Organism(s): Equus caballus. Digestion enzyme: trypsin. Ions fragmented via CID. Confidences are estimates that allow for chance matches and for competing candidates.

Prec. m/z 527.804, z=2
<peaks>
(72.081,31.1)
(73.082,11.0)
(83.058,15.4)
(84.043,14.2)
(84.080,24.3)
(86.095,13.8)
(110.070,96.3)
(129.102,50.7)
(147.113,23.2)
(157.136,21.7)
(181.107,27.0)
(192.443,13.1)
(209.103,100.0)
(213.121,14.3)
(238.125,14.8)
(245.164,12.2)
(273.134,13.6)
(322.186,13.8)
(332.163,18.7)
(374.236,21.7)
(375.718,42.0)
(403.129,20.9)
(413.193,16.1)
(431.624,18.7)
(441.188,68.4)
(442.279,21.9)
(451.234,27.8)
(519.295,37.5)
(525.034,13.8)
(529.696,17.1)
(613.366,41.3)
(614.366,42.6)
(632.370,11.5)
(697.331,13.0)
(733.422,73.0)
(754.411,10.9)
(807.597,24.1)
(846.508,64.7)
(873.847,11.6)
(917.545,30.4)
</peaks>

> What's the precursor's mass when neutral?
Computed: 1053.593 Da. Method: (m/z − 1.00728) × 2.

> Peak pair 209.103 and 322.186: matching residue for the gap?
Gap of 113.083 observed, consistent with residue mass 113.084 for leucine or isoleucine (L/I).

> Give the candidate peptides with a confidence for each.
HAITIAVSSR [0.99]

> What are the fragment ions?
209.103 → b2
110.070 → imm H
733.422 → y7
846.508 → y8
614.366 → y6-H2O
519.295 → y5
72.081 → imm V
917.545 → y9
181.107 → a2
86.095 → imm L/I
322.186 → b3
632.370 → y6

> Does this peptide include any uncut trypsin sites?
Zero.

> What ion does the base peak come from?
The ion at m/z 209.103 is b2, corresponding to the first 2 residues (HA), charge 1+.

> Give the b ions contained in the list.
b2 and b3.

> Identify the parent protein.
5'-nucleotidase, cytosolic IB (NT5C1B, F7AJ59), residues 301 to 310.